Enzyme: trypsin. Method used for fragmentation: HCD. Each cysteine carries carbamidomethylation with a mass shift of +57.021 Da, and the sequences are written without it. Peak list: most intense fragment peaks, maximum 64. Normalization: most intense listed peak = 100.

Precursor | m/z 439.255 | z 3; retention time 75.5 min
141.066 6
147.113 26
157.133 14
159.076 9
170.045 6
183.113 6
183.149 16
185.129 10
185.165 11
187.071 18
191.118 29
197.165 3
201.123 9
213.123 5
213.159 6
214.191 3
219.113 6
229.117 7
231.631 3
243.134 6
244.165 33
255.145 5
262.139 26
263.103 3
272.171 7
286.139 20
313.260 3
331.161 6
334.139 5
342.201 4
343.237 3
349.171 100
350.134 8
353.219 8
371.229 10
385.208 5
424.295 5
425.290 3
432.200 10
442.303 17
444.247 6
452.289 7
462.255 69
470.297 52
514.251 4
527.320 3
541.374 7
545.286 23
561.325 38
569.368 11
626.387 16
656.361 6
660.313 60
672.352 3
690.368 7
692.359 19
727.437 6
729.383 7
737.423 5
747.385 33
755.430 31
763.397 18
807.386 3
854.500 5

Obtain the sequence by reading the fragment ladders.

The precursor at m/z 439.255, charge 3+, has a neutral mass of 1314.743 Da.

y series read C-terminus first; origin at water plus a proton (19.018):
y1 147.113: +128.095 = K
y2 262.139: +115.026 = D
y3 349.171: +87.032 = S
y4 462.255: +113.084 = L/I
y5 561.325: +99.070 = V
y6 690.368: +129.043 = E
y7 747.385: +57.017 = G
From the final y ion to the full peptide (MH+): 568.37 = an unassigned stretch

From the N-terminus, the b series, with one proton (1.007) as its origin:
b 371.229: +370.222 = an unassigned stretch
b 470.297: +99.068 = V
b 569.368: +99.071 = V
b 626.387: +57.019 = G
b 755.430: +129.043 = E
b 854.500: +99.070 = V

These steps get as far as <370.222>VVGEVLSDK, leaving the gaps open. L stands for leucine or isoleucine, which have the same mass.

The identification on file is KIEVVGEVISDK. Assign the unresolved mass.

KIE weighs 370.222, for the gap of 370.222.
The whole peptide comes to 1314.739 Da, against 1314.743 measured.

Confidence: near certain, 99%
Explained peaks: 349.171 = y3, 462.255 = y4, 470.297 = b4, 561.325 = y5, 747.385 = y7, 755.430 = b7, 262.139 = y2, 147.113 = y1, 286.139 = internal-VGE, 187.071 = internal-GE, 442.303 = a4, 626.387 = b6, 569.368 = b5, 185.165 = internal-VI-CO, 371.229 = b3, 159.076 = internal-GE-CO, 201.123 = internal-IS, 353.219 = b3-H2O, 729.383 = y7-H2O, 452.289 = b4-H2O, 690.368 = y6, 541.374 = a5, 229.117 = internal-EV, 183.113 = internal-IS-H2O, 727.437 = a7, 331.161 = y3-H2O, 444.247 = y4-H2O, 243.134 = internal-IE, 213.159 = internal-VI, 854.500 = b8, 737.423 = b7-H2O, 385.208 = internal-EVVG, 342.201 = internal-IEV, 231.631 = y4++, 672.352 = y6-H2O, 214.191 = a2, 343.237 = a3